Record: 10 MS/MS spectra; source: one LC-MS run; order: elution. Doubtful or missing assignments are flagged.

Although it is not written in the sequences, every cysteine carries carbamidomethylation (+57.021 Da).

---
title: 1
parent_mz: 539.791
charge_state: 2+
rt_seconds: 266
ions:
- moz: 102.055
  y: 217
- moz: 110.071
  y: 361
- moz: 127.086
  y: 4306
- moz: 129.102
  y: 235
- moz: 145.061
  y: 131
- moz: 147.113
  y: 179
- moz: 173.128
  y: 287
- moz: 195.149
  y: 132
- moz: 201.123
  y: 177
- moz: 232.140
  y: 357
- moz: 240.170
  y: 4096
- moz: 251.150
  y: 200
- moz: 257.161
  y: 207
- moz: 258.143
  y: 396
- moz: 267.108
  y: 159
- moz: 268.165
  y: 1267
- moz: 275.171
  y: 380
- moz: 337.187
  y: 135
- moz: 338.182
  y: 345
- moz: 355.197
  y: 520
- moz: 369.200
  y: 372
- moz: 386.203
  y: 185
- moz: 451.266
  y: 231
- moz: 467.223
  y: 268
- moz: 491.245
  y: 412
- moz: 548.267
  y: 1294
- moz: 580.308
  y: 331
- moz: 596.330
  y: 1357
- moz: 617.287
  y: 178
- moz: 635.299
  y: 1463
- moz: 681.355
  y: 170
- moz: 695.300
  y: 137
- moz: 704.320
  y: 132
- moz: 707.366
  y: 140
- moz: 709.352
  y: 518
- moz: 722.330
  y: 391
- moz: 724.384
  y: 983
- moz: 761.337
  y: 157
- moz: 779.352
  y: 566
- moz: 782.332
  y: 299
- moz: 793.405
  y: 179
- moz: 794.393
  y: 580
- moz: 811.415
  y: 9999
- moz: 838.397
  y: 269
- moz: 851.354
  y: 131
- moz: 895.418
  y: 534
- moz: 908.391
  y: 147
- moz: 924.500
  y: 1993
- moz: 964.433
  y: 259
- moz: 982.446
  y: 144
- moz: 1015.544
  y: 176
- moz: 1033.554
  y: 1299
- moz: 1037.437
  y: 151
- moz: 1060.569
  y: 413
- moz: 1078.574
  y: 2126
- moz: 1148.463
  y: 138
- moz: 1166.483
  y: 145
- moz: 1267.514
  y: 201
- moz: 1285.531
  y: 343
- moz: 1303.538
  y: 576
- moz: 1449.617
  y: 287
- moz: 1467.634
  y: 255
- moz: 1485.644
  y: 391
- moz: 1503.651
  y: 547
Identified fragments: -
Assignment: unidentified

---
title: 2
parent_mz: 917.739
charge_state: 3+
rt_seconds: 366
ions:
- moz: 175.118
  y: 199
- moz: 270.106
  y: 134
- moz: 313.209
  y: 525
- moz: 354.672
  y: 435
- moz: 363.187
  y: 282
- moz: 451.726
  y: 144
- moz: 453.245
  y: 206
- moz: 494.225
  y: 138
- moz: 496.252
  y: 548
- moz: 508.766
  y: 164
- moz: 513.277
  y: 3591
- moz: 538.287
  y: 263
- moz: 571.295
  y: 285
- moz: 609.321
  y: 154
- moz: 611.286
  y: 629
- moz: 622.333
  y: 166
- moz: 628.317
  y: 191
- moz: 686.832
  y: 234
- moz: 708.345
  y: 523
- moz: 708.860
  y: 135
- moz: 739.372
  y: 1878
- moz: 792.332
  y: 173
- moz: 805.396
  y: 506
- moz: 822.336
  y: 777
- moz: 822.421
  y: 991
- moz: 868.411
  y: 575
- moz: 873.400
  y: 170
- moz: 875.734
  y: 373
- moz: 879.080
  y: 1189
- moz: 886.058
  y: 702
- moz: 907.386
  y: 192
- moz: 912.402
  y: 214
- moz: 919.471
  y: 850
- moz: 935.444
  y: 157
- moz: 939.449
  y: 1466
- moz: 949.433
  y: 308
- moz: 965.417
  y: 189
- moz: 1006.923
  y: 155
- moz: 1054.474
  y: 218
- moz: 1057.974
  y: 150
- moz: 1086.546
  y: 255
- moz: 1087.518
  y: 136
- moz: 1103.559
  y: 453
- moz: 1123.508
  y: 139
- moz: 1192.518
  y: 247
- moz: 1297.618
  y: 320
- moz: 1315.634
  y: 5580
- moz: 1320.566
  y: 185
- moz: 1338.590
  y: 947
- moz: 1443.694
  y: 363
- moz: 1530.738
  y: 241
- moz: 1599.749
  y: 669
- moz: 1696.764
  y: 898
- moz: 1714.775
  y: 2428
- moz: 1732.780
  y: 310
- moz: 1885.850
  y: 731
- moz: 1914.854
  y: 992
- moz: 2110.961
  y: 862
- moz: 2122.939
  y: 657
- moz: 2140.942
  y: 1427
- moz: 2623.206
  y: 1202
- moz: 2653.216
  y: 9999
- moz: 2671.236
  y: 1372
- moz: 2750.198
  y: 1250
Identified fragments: -
Assignment: no peptide assigned

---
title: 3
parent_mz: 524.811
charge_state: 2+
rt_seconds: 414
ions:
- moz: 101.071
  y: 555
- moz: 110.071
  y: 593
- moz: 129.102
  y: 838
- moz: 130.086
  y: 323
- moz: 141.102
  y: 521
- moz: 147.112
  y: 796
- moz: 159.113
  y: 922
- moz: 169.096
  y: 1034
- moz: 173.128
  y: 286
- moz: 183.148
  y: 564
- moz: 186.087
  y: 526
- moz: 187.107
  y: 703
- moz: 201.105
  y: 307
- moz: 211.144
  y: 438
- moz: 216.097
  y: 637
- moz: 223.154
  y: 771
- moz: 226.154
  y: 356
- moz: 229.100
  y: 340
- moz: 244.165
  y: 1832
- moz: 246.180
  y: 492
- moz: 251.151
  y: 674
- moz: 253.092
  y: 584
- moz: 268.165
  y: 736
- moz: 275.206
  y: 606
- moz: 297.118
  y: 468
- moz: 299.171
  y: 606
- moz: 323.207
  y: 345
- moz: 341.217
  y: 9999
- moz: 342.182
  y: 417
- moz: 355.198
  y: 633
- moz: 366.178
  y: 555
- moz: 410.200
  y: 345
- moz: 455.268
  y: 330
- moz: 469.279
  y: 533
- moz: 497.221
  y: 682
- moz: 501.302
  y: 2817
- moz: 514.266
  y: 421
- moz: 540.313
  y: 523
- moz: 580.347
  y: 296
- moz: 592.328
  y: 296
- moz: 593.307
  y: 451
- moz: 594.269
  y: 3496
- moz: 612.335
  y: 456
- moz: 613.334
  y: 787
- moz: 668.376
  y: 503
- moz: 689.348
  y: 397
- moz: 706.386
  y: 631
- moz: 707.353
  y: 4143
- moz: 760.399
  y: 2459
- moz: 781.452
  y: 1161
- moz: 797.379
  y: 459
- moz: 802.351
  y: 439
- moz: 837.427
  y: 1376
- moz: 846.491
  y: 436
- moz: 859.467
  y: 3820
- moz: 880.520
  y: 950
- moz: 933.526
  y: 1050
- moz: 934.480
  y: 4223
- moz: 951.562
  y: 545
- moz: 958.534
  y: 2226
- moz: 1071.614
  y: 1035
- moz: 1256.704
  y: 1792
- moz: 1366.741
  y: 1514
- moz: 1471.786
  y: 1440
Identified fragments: -
Assignment: no peptide assigned

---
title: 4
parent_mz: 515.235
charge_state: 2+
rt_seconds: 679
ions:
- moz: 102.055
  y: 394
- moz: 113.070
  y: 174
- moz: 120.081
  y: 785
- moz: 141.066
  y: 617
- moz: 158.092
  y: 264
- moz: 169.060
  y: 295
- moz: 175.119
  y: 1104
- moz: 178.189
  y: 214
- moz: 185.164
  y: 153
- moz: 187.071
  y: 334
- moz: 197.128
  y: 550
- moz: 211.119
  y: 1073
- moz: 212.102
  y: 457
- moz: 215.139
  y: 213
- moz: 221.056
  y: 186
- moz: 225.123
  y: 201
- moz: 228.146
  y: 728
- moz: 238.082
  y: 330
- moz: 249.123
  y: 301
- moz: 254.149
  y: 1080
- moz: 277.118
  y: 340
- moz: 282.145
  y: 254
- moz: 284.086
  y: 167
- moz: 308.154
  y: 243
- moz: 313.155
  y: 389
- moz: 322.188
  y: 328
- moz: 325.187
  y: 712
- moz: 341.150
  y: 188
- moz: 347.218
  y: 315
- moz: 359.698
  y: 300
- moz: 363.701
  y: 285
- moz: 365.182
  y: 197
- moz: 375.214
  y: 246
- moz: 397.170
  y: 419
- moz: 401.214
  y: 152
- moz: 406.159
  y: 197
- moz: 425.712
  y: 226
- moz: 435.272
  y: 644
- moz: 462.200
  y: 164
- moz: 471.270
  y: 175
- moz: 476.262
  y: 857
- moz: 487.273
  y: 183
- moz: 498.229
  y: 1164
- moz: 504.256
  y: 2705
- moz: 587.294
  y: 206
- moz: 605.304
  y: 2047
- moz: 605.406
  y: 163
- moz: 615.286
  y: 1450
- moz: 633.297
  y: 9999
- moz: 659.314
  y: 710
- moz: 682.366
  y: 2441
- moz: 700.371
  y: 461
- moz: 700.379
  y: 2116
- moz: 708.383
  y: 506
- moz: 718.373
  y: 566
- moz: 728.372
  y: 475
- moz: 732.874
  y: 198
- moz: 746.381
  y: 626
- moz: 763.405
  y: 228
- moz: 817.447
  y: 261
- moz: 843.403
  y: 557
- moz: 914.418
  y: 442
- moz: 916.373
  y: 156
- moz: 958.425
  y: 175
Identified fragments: [(158.09, "y1-17"), (169.06, "b2-18"), (175.12, "y1"), (187.07, "b2"), (284.09, "b3-18"), (728.37, "y6"), (843.40, "y7")]
Assignment: DADGYIYGR
Estimated probability: 70%

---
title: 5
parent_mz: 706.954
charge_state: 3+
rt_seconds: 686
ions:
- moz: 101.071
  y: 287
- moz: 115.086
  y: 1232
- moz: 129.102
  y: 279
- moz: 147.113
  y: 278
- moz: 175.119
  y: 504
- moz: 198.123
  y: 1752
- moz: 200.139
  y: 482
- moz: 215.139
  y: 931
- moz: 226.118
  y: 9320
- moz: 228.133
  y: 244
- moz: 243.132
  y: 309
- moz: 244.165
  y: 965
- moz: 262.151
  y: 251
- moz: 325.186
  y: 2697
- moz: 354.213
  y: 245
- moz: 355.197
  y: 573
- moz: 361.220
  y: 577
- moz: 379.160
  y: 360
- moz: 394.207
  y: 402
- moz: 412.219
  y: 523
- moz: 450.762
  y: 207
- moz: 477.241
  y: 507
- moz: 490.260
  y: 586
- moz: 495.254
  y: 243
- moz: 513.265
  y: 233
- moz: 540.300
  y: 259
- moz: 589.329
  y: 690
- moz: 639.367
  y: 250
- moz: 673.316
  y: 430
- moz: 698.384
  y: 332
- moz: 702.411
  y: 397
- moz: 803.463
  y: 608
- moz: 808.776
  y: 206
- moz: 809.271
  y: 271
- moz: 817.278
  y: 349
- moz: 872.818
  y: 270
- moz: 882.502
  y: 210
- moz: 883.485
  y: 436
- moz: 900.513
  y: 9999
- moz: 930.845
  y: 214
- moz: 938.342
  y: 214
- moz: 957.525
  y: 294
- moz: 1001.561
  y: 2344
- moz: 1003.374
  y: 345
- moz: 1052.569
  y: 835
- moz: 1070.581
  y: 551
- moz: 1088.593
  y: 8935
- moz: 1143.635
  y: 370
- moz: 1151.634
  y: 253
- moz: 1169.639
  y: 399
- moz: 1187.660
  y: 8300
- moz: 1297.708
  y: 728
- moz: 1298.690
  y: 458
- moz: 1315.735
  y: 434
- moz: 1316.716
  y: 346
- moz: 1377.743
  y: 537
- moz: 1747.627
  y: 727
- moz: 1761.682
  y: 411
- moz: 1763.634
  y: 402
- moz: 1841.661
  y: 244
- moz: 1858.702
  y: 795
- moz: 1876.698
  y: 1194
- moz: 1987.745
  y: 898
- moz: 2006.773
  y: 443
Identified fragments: -
Assignment: no reliable match

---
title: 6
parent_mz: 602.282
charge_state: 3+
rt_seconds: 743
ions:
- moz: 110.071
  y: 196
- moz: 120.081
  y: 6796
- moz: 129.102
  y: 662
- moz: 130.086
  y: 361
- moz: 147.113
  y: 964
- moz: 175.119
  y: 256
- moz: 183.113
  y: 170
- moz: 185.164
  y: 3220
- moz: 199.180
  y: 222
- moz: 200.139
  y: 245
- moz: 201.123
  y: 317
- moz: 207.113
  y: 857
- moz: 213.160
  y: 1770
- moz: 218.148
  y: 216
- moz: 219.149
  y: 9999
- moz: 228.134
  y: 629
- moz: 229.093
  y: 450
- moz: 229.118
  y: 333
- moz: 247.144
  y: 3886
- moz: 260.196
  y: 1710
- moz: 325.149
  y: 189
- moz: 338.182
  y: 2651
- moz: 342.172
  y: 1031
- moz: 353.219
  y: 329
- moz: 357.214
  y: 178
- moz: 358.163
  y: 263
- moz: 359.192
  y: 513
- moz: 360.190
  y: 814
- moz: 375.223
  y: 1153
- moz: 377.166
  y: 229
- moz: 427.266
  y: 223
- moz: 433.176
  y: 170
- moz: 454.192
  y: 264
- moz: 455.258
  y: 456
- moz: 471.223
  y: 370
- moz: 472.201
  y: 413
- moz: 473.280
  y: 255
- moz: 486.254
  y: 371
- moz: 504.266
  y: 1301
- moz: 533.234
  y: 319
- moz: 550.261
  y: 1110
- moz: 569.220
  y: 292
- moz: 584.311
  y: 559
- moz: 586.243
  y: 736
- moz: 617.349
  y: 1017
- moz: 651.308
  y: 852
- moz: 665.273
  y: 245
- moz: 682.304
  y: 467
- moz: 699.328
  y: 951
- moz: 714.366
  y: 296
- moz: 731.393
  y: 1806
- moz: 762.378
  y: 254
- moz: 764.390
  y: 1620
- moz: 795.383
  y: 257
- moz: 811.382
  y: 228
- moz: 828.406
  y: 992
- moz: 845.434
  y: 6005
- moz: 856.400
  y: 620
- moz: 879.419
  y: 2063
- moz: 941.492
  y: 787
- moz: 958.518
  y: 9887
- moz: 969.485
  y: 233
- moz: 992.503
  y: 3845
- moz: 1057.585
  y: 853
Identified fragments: -
Assignment: not identified

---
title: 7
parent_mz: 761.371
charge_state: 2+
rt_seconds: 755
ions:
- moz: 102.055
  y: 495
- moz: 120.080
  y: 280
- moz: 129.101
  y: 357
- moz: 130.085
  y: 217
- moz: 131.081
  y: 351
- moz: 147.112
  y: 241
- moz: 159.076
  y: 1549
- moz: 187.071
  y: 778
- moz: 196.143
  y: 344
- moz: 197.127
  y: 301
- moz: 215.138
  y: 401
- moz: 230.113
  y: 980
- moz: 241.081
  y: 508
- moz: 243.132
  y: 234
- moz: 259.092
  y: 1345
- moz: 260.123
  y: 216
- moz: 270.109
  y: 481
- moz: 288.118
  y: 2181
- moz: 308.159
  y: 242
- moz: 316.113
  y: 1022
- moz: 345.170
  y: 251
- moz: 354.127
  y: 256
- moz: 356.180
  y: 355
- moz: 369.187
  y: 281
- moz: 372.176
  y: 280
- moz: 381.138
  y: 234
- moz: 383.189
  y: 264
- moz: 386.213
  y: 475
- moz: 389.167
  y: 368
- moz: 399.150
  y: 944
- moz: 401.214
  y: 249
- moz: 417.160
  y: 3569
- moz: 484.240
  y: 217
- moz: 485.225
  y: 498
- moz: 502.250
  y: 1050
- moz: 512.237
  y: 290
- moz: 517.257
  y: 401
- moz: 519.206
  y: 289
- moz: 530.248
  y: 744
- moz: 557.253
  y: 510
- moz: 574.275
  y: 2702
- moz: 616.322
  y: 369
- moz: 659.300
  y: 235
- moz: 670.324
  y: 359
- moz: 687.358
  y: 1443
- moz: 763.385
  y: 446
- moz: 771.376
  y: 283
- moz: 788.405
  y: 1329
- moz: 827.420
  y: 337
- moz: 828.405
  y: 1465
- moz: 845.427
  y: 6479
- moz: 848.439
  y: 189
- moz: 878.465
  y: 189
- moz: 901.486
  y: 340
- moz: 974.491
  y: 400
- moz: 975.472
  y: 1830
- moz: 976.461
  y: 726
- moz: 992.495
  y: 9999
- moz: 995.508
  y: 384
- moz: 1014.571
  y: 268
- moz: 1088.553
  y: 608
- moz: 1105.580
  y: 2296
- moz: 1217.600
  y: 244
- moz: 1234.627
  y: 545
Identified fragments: -
Assignment: unassigned

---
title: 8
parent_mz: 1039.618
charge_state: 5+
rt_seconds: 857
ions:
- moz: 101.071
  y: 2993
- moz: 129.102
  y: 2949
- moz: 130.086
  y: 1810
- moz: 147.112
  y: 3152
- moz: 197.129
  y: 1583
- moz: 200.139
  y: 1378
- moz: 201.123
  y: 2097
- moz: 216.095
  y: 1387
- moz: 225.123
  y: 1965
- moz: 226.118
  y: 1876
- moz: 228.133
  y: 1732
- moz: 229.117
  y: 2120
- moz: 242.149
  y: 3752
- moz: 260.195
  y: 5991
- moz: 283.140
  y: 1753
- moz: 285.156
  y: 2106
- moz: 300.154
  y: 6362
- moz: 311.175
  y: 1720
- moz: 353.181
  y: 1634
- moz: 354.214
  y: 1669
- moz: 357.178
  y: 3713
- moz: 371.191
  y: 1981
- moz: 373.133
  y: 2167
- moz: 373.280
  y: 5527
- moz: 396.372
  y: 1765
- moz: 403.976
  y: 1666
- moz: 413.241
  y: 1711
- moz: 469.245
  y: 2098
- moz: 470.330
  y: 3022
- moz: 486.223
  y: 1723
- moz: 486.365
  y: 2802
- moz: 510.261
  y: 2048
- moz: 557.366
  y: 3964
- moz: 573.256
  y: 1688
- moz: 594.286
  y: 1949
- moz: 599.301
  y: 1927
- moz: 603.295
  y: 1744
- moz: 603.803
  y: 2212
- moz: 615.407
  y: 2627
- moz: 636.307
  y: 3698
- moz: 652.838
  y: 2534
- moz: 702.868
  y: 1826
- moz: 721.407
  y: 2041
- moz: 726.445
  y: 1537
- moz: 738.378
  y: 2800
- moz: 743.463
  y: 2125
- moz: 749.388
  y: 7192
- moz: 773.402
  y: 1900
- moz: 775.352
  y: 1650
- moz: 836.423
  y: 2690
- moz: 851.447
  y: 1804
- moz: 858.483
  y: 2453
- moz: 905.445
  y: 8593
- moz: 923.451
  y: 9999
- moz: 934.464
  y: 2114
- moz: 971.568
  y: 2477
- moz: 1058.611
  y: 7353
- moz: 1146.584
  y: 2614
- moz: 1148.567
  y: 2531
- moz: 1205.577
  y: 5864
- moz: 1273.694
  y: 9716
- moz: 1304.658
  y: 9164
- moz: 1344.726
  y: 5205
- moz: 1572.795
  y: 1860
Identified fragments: -
Assignment: no reliable match

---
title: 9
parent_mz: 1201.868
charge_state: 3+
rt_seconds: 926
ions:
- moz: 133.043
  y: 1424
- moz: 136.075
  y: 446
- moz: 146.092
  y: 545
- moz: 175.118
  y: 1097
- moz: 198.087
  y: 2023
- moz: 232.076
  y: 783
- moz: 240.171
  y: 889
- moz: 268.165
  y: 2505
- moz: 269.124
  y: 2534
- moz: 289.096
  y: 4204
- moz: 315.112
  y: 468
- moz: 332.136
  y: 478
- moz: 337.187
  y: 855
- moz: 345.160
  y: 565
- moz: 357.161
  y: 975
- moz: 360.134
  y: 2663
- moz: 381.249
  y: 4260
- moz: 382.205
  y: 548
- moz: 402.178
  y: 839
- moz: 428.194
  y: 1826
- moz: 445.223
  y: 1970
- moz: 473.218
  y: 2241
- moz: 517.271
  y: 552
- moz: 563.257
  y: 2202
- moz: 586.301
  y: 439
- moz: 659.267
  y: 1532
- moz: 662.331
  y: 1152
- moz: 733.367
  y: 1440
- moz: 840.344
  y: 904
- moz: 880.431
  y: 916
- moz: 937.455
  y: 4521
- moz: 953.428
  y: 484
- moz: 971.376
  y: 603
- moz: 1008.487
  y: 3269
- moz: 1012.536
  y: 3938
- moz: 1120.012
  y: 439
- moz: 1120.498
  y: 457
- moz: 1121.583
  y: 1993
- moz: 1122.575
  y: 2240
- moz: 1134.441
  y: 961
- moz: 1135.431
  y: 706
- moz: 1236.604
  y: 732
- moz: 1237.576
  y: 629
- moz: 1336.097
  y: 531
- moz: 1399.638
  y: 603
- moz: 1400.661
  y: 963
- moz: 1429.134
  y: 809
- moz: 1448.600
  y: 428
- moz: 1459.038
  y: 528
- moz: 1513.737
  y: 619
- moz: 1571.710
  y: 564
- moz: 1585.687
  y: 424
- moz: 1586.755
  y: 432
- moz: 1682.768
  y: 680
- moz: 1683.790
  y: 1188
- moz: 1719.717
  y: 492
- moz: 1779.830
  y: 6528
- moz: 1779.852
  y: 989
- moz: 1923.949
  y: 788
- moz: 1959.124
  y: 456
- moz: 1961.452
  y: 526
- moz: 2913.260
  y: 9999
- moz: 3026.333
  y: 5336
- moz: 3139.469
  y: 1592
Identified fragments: -
Assignment: unassigned

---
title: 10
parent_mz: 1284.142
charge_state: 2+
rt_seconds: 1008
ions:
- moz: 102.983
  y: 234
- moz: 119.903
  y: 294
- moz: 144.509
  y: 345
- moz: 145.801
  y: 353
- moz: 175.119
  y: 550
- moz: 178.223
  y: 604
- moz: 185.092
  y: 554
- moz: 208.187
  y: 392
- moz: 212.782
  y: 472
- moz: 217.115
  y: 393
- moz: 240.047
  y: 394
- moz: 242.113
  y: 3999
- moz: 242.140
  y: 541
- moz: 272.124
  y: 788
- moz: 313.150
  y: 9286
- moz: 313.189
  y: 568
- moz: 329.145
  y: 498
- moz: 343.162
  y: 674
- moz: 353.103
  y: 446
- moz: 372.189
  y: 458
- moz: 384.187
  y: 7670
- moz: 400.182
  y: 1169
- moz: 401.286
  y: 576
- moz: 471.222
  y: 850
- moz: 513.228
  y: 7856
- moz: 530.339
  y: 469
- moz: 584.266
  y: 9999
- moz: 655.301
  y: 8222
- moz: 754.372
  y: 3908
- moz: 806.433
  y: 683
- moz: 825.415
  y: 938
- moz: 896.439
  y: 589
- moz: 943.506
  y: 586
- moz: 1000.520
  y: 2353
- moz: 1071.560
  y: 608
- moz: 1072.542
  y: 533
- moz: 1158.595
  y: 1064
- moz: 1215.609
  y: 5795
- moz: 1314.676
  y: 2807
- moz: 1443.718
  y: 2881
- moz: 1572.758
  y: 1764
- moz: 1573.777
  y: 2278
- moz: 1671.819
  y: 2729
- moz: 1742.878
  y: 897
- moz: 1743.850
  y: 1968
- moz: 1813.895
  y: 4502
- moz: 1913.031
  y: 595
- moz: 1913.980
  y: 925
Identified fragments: -
Assignment: unknown

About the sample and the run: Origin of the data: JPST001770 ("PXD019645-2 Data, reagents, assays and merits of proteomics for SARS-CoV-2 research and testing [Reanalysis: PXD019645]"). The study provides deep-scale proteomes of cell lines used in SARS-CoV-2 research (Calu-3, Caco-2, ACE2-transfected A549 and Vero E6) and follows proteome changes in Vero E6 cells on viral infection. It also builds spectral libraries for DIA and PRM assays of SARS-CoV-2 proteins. Cleaved with trypsin. Spectra from Orbitrap Fusion Lumos.